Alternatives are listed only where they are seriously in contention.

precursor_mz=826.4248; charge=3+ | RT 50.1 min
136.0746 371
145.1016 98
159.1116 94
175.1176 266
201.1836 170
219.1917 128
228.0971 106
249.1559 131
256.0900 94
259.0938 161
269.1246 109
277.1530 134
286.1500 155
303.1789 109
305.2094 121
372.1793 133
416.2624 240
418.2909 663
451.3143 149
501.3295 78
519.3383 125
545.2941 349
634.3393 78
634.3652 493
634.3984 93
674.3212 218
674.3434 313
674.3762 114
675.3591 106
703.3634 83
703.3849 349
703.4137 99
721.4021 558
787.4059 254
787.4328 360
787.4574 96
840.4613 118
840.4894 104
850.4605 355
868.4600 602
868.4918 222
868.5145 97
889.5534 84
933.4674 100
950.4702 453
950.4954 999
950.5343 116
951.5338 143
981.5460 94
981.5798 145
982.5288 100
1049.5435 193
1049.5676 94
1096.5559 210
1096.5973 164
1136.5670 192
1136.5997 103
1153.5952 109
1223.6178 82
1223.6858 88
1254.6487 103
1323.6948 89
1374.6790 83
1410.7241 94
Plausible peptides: {"[iTRAQ8plex]-LTDSFLDGTSSVYLEELQR": 0.99}
Modified residues: an iTRAQ 8-plex tag on the N-terminus
Theoretical neutral mass: 2476.2640 Da
Mass error: -4.6 ppm
Bond coverage: 18 of 18
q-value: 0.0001
Protein's organism: Arachis hypogaea
Measured neutral mass: 2476.253 Da
Order taken from the database: none
Annotated peaks: {"y(1)": 175.1176, "y(2)": 303.1789, "y(3)": 416.2624, "y(4)": 545.2941, "y(5)": 674.3434, "y(6)": 787.4328, "y(7)": 950.4954, "y(8)": 1049.5676, "y(9)": 1136.5997, "y(10)": 1223.6178, "b(1)": 418.2909, "b(2)": 519.3383, "b(3)": 634.3652, "b(4)": 721.4021, "b(5)": 868.4600, "b(6)": 981.5460, "b(7)": 1096.5973, "b(8)": 1153.5952, "b(9)": 1254.6487, "y(2)-NH3": 286.1500, "y(7)-NH3": 933.4674, "b(2)-H2O": 501.3295, "b(4)-H2O": 703.3849, "b(5)-H2O": 850.4605, "b(10)-H2O": 1323.6948, "b(11)-H2O": 1410.7241, "int YL": 277.1530, "immonium Y": 136.0746, "tag ion": 305.2094}

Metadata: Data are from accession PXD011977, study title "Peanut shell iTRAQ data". The specimen is from Arachis hypogaea. Conditions of this sample: run type: fraction series; material: shell; extract: high-pH reversed-phase peptide fraction; itraq channels: mixed treatment conditions. Peptides were generated by digestion with trypsin. The peptides were measured on TripleTOF 5600.